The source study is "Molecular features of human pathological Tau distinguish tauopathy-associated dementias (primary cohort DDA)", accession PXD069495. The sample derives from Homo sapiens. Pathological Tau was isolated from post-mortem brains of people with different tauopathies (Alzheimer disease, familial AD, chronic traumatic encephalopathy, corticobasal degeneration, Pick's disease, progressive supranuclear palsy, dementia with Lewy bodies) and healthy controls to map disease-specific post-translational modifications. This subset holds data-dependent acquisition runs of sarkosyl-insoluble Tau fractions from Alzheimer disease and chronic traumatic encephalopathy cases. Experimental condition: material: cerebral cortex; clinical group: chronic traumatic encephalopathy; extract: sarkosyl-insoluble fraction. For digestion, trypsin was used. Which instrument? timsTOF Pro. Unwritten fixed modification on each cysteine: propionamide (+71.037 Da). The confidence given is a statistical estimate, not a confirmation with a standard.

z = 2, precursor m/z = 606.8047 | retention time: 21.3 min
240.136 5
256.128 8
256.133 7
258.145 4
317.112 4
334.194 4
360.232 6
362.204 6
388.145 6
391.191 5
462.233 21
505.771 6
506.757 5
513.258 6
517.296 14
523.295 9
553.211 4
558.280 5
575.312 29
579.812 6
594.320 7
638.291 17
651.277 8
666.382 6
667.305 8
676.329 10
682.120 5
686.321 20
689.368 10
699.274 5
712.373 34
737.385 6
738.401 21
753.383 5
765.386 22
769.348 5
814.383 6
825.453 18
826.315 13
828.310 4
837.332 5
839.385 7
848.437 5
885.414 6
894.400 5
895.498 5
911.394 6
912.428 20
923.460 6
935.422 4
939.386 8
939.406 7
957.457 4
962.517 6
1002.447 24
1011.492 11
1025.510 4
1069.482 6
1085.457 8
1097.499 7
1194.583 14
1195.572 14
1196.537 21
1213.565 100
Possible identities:
* SDNALHLASER	near certain
Chemical formula: C49H81N17O19
Monoisotopic mass: 1211.5895 Da
Precursor error: +4.4 ppm
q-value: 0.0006
From protein: Prickle-like protein 2 (PRICKLE2, Q7Z3G6)
Position in protein: 695-705
Stretches of unproven order: S1-D2, S9-R11
Ion assignments: [(712.373, "y6"), (575.312, "y5"), (462.233, "y4"), (825.453, "y7"), (638.291, "b6"), (505.771, "y9(2+)"), (388.145, "b4"), (558.280, "y5-NH3"), (391.191, "y3"), (317.112, "b3")]